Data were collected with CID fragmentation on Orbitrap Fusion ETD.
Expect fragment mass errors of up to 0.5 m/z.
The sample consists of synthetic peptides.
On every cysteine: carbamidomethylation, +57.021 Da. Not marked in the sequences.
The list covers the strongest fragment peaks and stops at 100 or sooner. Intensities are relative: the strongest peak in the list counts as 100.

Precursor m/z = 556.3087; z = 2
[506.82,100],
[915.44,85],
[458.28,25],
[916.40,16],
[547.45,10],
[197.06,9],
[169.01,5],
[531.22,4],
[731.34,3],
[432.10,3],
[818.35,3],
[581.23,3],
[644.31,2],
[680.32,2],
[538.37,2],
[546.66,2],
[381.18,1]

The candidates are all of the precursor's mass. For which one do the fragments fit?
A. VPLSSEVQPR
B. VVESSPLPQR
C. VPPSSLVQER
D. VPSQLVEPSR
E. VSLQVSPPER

C = VPPSSLVQER.

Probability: 99%
Ion assignments:
a2: 169.01
b2: 197.06
b4: 381.18
y3: 432.10
y8^2: 458.28
y9^2: 506.82
y4: 531.22
prec-H2O^2: 547.45
b6: 581.23
y5: 644.31
b7: 680.32
y6: 731.34
y7: 818.35
y8: 915.44
y8+i: 916.40